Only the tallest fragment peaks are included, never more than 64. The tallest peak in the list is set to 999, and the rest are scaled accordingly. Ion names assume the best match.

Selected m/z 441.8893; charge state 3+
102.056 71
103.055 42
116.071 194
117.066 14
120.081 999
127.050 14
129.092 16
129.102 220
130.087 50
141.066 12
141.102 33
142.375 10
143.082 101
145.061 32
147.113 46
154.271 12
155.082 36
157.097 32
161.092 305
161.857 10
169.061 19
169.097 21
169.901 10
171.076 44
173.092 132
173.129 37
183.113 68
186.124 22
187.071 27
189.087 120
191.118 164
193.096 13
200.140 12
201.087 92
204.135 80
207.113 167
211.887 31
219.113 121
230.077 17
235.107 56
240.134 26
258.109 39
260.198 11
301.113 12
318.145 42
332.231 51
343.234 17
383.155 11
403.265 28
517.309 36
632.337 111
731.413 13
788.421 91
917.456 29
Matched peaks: 147.11 (y1+), 332.23 (y2+), 403.27 (y3+), 517.31 (y4+), 632.34 (y5+), 731.41 (y6+), 788.42 (y7+), 917.46 (y8+), 189.09 (b2+), 129.10 (y1-H2O+), 130.09 (y1-NH3+), 171.08 (b2-H2O+), 318.15 (b3-H2O+), 161.09 (a2+), 157.10 (GV internal), 169.06 (EG-H2O internal), 173.09 (AE-CO internal), 187.07 (EG internal), 191.12 (FA-CO internal), 201.09 (AE internal), 207.11 (SF-CO internal), 219.11 (FA internal), 230.08 (DN internal), 235.11 (SF internal), 258.11 (AEG internal), 301.11 (DNA internal), 102.06 (imm E), 120.08 (imm F)
Sequence: TSFAEGVDNAK[+57.0215]K
Match confidence: 75%
Runners-up: another sequence or form 25%
Observed mass: 1322.646 Da

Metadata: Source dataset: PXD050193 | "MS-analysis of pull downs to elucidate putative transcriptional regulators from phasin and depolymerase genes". The sample under study is from Cupriavidus necator H16. Recorded for this sample: strain: Re2058/pCB113 (derived from H16); material: promoter pull-down eluate from crude protein extract; medium: mineral salts medium with canola oil and urea; treatment: promoter DNA pull-down. The proteins had been digested by trypsin. Measured on Q Exactive HF. The peak lists were processed by MaxQuant, which moves fragments of known charge to their 1+ m/z.